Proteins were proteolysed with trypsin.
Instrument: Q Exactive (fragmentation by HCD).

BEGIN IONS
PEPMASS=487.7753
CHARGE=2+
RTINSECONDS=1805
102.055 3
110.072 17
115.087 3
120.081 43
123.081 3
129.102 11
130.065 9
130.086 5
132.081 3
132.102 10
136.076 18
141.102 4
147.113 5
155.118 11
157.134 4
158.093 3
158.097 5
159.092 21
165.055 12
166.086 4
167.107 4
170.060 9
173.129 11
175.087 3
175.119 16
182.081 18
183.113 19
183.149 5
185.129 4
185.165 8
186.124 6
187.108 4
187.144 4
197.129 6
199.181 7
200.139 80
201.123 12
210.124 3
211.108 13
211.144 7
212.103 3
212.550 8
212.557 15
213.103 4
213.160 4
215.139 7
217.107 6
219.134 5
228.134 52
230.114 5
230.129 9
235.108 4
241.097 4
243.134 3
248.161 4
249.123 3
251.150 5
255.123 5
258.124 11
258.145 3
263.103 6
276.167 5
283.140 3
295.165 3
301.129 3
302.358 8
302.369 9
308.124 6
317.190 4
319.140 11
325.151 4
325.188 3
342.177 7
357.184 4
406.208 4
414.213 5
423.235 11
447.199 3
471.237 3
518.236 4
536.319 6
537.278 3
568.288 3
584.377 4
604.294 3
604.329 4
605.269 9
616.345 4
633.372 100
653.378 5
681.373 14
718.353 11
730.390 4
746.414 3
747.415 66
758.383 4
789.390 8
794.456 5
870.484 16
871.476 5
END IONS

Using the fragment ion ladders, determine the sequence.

The neutral mass is 973.536 Da for the 2+ precursor at m/z 487.7753.

y series | from C-terminus | start H2O + H+ (19.018):
y1 175.119: +156.101 = R
y2 276.167: +101.048 = T
y3 423.235: +147.068 = F
y4 536.319: +113.084 = L/I
y5 633.372: +97.053 = P
y6 747.415: +114.043 = N
MH+ exceeds the last y ion by 227.13, corresponding to a gap, perhaps A + R, or L/I + N, or Q + V

b-ion series, N-terminus onward, starting at 1.007 (a proton):
b2 228.134: +227.127 = a gap, perhaps A + R, or L/I + N, or Q + V
b3 342.177: +114.043 = N

These singly charged ions give only part of the sequence: <227.127>NPLFTR. L stands for leucine or isoleucine, which have the same mass.

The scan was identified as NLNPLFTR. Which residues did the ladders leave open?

227.127: NL, 227.127 by calculation
Whole peptide: calculated 973.535 Da, measured 973.536.

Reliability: very high
Ions assigned:
120.081  imm(F)
158.093  y1-NH3
175.119  y1
183.149  internal PL-CO
200.139  a2
210.124  b2-H2O
211.108  b2-NH3
211.144  internal PL
212.103  internal NP
228.134  b2
249.123  internal FT
276.167  y2
317.190  y5 2+
325.151  b3-NH3
325.188  internal LNP
342.177  b3
406.208  y3-NH3
423.235  y3
536.319  y4
616.345  y5-NH3
633.372  y5
681.373  b6-H2O
730.390  y6-NH3
747.415  y6